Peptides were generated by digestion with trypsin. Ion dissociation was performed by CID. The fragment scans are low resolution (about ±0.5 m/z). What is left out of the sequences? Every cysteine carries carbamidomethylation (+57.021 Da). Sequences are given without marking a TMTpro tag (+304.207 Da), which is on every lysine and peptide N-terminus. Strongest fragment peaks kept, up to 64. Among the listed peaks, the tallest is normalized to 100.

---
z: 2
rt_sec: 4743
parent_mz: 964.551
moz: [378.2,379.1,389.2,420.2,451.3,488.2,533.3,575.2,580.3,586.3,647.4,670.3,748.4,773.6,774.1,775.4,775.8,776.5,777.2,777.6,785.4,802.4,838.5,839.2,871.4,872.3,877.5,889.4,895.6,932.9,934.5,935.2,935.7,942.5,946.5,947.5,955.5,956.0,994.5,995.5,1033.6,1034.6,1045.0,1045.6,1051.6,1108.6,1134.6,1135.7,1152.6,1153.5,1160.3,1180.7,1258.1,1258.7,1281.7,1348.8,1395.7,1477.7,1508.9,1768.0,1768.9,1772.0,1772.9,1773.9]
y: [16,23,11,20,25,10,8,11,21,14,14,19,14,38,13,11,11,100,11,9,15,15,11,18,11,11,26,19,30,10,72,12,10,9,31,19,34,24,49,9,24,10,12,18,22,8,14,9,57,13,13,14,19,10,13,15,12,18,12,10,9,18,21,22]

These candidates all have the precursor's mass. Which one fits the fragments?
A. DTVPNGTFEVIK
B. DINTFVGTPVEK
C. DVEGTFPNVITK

Answer: B, DINTFVGTPVEK.

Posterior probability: 0.99
Fragment ions:
420.2	b1
451.3	y1
533.3	b2
580.3	y2
647.4	b3
748.4	b4
776.5	y4
877.5	y5 or b5-18
895.6	b5
934.5	y6
955.5	precursor-18(2+)
994.5	b6
995.5	b6+i
1033.6	y7
1051.6	b7
1134.6	b8-18
1135.7	b8-18+i
1152.6	b8
1153.5	b8+i
1180.7	y8
1281.7	y9
1348.8	b10
1395.7	y10
1477.7	b11
1508.9	y11